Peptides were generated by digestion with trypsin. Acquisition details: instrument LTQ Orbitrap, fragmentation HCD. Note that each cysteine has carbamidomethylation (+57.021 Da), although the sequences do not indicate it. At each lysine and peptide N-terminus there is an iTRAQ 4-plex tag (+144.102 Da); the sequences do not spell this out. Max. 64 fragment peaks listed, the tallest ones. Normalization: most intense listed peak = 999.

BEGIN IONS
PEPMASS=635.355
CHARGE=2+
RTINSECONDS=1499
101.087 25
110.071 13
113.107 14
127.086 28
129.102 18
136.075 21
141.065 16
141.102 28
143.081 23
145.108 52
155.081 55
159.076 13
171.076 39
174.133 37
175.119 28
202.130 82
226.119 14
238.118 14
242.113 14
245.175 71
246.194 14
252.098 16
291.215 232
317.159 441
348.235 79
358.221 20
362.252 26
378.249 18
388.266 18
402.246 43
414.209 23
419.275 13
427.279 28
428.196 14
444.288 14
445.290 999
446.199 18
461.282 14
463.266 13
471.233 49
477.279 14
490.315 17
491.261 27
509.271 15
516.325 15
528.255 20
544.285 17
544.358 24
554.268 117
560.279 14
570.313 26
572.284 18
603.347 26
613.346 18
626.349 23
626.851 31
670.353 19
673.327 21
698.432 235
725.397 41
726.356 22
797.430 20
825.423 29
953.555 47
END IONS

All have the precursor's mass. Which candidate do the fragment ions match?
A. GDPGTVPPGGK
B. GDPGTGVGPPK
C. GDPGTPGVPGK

Option: C; peptide: GDPGTPGVPGK. Compare the matched b and y ions: 10 for A, 10 for B and 14 for C.

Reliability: firm, 99%
Fragment ions:
y1: 291.22
y2: 348.24
y3: 445.29
y4: 544.36
y6: 698.43
y9: 953.56
y9++: 477.28
b1: 202.13
b2: 317.16
b3: 414.21
b4: 471.23
b5: 572.28
b7: 726.36
b8: 825.42
y3-H2O: 427.28
b5-H2O: 554.27
a1: 174.13
a5: 544.29
a8: 797.43
precursor-H2O++: 626.35
precursor-NH3++: 626.85
PG-CO internal: 127.09
GT-H2O internal: 141.07
PG internal: 155.08
GT internal: 159.08
PGTPGV internal: 509.27